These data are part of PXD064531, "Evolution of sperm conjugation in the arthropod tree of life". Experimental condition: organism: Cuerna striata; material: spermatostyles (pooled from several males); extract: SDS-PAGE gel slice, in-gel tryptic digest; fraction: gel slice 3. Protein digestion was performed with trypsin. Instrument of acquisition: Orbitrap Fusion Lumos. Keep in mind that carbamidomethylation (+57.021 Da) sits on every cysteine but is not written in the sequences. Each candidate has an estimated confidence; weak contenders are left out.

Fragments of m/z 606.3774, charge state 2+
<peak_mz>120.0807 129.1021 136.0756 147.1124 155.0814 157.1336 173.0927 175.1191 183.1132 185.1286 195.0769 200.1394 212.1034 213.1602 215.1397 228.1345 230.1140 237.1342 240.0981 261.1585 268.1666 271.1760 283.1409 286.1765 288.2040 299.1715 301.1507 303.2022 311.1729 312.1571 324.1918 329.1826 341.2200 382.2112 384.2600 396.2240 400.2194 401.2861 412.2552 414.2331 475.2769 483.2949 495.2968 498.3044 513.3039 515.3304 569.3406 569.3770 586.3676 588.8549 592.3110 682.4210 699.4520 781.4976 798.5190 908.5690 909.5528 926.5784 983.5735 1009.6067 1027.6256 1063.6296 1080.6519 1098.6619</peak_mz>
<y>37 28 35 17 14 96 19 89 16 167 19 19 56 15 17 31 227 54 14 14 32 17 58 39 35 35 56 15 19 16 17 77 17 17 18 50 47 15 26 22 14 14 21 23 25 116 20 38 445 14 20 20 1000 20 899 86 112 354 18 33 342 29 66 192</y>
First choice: IATQVIANLIR
Assignment confidence: confident, 99%
Lower-ranked matches: nothing close
Mods: none; Monoisotopic mass: 1210.7398 Da; Error: +0.4 ppm; Backbone bonds with an ion: 10 of 10; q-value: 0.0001; Source protein: Uncharacterized protein (g.3613, A0A1B6EWE3); Measured neutral mass: 1210.740 Da; Stretches of unproven order: none
Peak assignments: 175.1191 = y1+, 288.2040 = y2+, 401.2861 = y3+, 515.3304 = y4+, 586.3676 = y5+, 699.4520 = y6+, 798.5190 = y7+, 926.5784 = y8+, 1027.6256 = y9+, 1098.6619 = y10+, 185.1286 = b2+, 286.1765 = b3+, 414.2331 = b4+, 513.3039 = b5+, 271.1760 = y2-NH3+, 384.2600 = y3-NH3+, 498.3044 = y4-NH3+, 569.3406 = y5-NH3+, 682.4210 = y6-NH3+, 781.4976 = y7-NH3+, 909.5528 = y8-NH3+, 1009.6067 = y9-H2O+, 1080.6519 = y10-H2O+, 268.1666 = b3-H2O+, 396.2240 = b4-H2O+, 495.2968 = b5-H2O+, 157.1336 = a2+, 155.0814 = int(AT-H2O), 173.0927 = int(AT), 200.1394 = int(QV-CO), 212.1034 = int(TQ-H2O), 213.1602 = int(VI), 228.1345 = int(QV), 230.1140 = int(TQ), 283.1409 = int(ATQ-H2O), 299.1715 = int(IAN), 301.1507 = int(ATQ), 311.1729 = int(TQV-H2O), 329.1826 = int(TQV), 341.2200 = int(QVI), 400.2194 = int(ATQV), 412.2552 = int(QVIA)